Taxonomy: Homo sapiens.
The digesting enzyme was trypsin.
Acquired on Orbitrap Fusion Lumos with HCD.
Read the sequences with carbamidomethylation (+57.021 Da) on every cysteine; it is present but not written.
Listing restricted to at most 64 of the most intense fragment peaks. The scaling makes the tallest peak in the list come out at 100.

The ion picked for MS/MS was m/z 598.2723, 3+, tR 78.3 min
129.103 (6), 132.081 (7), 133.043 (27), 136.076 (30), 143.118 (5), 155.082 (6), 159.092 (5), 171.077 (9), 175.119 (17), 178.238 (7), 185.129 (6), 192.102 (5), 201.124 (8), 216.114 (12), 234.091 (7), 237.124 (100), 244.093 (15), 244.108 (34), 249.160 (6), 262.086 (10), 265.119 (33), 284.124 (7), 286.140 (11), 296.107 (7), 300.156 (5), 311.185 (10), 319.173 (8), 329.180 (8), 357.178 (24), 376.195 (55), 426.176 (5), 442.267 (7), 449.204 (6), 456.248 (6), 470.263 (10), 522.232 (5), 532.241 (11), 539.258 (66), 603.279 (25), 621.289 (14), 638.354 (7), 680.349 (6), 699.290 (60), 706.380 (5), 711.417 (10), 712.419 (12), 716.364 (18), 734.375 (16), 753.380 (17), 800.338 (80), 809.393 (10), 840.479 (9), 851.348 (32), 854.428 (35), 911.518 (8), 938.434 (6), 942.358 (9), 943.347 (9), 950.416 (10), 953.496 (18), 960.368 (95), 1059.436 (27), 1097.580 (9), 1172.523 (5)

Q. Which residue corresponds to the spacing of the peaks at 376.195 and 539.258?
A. A gap of 163.063 fits tyrosine (Y), residue mass 163.063.

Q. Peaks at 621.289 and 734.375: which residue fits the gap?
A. Observed difference: 113.086. Matching residue: leucine or isoleucine (L/I). Residue mass: 113.084.

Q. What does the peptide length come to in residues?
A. 16 residues long.

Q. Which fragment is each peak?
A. 133.04 (imm(C(cam))); 136.08 (imm(Y)); 175.12 (y1); 185.13 (internal AL); 234.09 (internal CT-CO); 237.12 (a2); 244.09 (internal GN[Deamidated]A); 262.09 (internal CT); 265.12 (b2); 286.14 (internal LGN[Deamidated]); 300.16 (internal N[Deamidated]AL); 319.17 (y3); 357.18 (internal LGN[Deamidated]A); 376.20 (y4); 449.20 (internal YLGN[Deamidated]); 522.23 (y5-NH3); 532.24 (b5-H2O); 539.26 (y5); 603.28 (b6-H2O); 621.29 (b6); 699.29 (y6); 706.38 (a7); 716.36 (b7-H2O); 734.38 (b7); 800.34 (y7); 942.36 (y8-H2O); 943.35 (y8-NH3); 960.37 (y8); 1059.44 (y9); 1172.52 (y10)

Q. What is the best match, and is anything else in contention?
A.
  TYLGN[Deamidated]ALVCTCYGGSR - 95%

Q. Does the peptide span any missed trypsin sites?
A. None present.

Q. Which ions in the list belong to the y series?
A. y1, y3, y4, y5, y6, y7, y8, y9 and y10.

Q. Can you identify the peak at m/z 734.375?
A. The ion b7 accounts for m/z 734.375: the first 7 residues (TYLGNAL), charge 1+.

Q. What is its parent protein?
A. Fibronectin (FN1, P02751), residues 68 to 83.